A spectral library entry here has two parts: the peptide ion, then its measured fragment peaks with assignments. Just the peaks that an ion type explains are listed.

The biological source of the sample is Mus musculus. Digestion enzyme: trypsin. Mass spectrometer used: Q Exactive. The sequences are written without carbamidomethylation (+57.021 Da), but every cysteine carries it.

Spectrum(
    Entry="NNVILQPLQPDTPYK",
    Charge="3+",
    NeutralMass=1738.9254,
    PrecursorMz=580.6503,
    mz_array=[101.071, 129.102, 130.086, 136.076, 147.113, 183.149, 185.165, 199.181, 201.098, 211.144, 212.067, 213.087, 213.160, 214.118, 227.175, 229.093, 233.129, 242.150, 261.123, 300.167, 310.176, 311.135, 314.135, 327.203, 328.162, 339.203, 407.229, 424.219, 441.246, 490.266, 508.277, 554.329, 623.304, 665.362, 682.386, 702.347, 720.356, 830.406, 831.391, 1058.553],
    intensity_array=[63, 22, 15, 13, 33, 48, 8, 8, 6, 19, 30, 11, 9, 6, 5, 93, 26, 27, 16, 9, 26, 23, 11, 5, 100, 30, 62, 9, 42, 7, 32, 12, 5, 8, 7, 5, 47, 10, 22, 8],
    ann=["imm. Q", "y1-H2O+", "y1-NH3+", "imm. Y", "y1+", "PL-CO internal", "VI-CO internal", "IL-CO internal", "a2+", "PL internal", "b2-NH3+", "PD internal", "VI internal", "NV internal", "IL internal", "b2+", "PY-CO internal", "LQ internal", "PY internal", "a3+", "y2+", "b3-NH3+", "PDT internal", "NVI internal", "b3+", "LQP internal", "y3+", "b4-NH3+", "b4+", "y4-H2O+", "y4+", "b5+", "y5+", "b6-NH3+", "b6+", "y6-H2O+", "y6+", "y7-H2O+", "y7-NH3+", "y9+"]
)
Conf.: 0.99

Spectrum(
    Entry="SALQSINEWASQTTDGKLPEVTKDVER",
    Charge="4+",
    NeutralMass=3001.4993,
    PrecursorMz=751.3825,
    mz_array=[101.072, 102.056, 131.082, 159.077, 159.092, 173.129, 175.119, 186.124, 198.088, 201.124, 215.103, 216.098, 226.083, 227.103, 228.134, 242.150, 244.093, 254.150, 272.161, 311.172, 315.166, 326.171, 329.182, 357.177, 403.230, 430.173, 444.209, 518.258, 536.786, 646.352, 685.886, 747.401, 793.927, 844.446, 844.947, 846.469, 951.993, 975.516, 978.507, 987.510, 1055.545, 1072.564, 1080.552, 1185.650, 1370.760],
    intensity_array=[28, 5, 37, 48, 46, 34, 22, 15, 10, 11, 5, 31, 13, 14, 8, 24, 31, 6, 18, 10, 9, 6, 7, 5, 23, 13, 7, 12, 17, 8, 8, 16, 6, 7, 10, 11, 18, 5, 6, 15, 6, 100, 10, 22, 9],
    ann=["imm. Q", "imm. E", "a2+", "b2+", "imm. W", "SI-CO internal", "y1+", "GK internal", "QS-H2O internal", "SI internal", "DV internal", "QS internal", "NE-H2O internal", "PE internal", "IN internal", "LQ internal", "NE internal", "b3-H2O+", "b3+", "LQS-H2O internal", "y5-NH3++", "PEV internal", "LQS internal", "INE internal", "y3+", "NEW internal", "SINE internal", "y4+", "y9++", "y5+", "y12++", "y6+", "y14++", "y15++", "y15++ 13C", "y7+", "y17++", "y8+", "y18-H2O++", "y18++", "y9-NH3+", "y9+", "y19++", "y10+", "y12+"]
)
Conf.: 0.99

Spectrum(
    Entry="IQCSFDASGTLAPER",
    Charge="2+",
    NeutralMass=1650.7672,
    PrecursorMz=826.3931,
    mz_array=[120.081, 175.119, 225.124, 242.150, 384.188, 401.215, 472.251, 743.402, 830.437, 901.473, 1016.498, 1410.633],
    intensity_array=[46, 91, 42, 100, 23, 77, 49, 37, 38, 92, 47, 75],
    ann=["imm. F", "y1+", "b2-NH3+", "b2+", "y3-NH3+", "y3+", "y4+", "y7+", "y8+", "y9+", "y10+", "y13+"]
)
Conf.: 0.99

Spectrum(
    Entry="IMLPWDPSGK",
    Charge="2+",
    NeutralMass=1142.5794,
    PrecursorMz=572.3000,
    mz_array=[104.053, 129.103, 130.087, 147.113, 157.097, 159.092, 183.150, 185.092, 186.124, 187.108, 204.135, 211.144, 213.087, 217.137, 224.103, 242.114, 245.132, 256.145, 273.156, 282.109, 284.140, 291.166, 300.120, 302.114, 370.209, 388.219, 393.693, 399.167, 450.236, 485.236, 503.247, 512.250, 583.253, 640.272, 689.326, 768.369, 786.379, 899.462],
    intensity_array=[8, 9, 3, 4, 2, 4, 4, 4, 4, 4, 15, 3, 1, 95, 2, 4, 45, 8, 4, 2, 7, 14, 1, 2, 10, 100, 12, 25, 1, 3, 14, 4, 1, 2, 9, 2, 24, 5],
    ann=["imm. M", "y1-H2O+", "y1-NH3+", "y1+", "PS-CO internal", "imm. W", "LP-CO internal", "PS internal", "y2-H2O+", "y2-NH3+", "y2+", "LP internal", "DP internal", "a2+", "PSG-H2O internal", "PSG internal", "b2+", "PW-CO internal", "y3-H2O+", "DPS-H2O internal", "PW internal", "y3+", "DPS internal", "WD internal", "y4-H2O+", "y4+", "y7++", "PWD internal", "y8++", "y5-H2O+", "y5+", "LPWD internal", "PWDPS internal", "PWDPSG internal", "y6+", "y7-H2O+", "y7+", "y8+"]
)
Conf.: 0.99

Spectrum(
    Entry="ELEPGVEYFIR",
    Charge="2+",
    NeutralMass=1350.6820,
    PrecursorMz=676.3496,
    mz_array=[102.056, 120.081, 127.087, 129.103, 155.082, 157.097, 158.093, 175.119, 201.124, 215.139, 225.124, 229.118, 243.134, 254.150, 271.177, 288.203, 311.139, 383.193, 418.244, 435.272, 490.764, 546.256, 598.335, 709.365, 727.378, 826.446, 883.467, 963.496, 980.520, 1109.565],
    intensity_array=[42, 6, 8, 23, 39, 10, 7, 43, 4, 100, 18, 6, 26, 12, 10, 25, 4, 13, 5, 12, 9, 5, 30, 6, 32, 10, 34, 5, 74, 6],
    ann=["a1+", "imm. F", "PG-CO internal", "GV-CO internal", "PG internal", "GV internal", "y1-NH3+", "y1+", "VE-CO internal", "a2+", "b2-H2O+", "VE internal", "b2+", "PGV internal", "y2-NH3+", "y2+", "YF internal", "EPGV internal", "y3-NH3+", "y3+", "y8++", "PGVEY internal", "y4+", "y5-H2O+", "y5+", "y6+", "y7+", "y8-NH3+", "y8+", "y9+"]
)
Conf.: 0.99